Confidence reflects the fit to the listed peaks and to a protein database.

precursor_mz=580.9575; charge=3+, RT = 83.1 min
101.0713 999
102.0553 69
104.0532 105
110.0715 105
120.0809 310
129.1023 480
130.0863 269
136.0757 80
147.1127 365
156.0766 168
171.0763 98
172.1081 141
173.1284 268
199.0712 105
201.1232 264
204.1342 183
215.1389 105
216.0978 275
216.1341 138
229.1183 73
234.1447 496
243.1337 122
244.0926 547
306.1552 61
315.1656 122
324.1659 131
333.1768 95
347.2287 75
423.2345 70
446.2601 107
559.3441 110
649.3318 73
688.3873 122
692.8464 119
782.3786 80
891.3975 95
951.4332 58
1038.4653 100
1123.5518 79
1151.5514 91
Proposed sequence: [Carbamidomethyl]-ADLSGMSGSRDLFISK - 0.40
Neutral mass: 1739.851 Da
Peaks accounted for: 101.0713 (a1); 244.0926 (b2); 234.1447 (y2); 129.1023 (y1-H2O); 147.1127 (y1); 120.0809 (F immonium); 216.0978 (a2); 130.0863 (y1-NH3); 173.1284 (int. LS-CO); 201.1232 (int. LS); 216.1341 (y2-H2O); 692.8464 (y13^2+); 104.0532 (M immonium); 347.2287 (y3); 229.1183 (int. DL); 649.3318 (y12^2+)

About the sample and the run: Taxon: Mus musculus. Sample details: fraction: SAX fraction pH 11. The protease here was trypsin. Frag. method: HCD.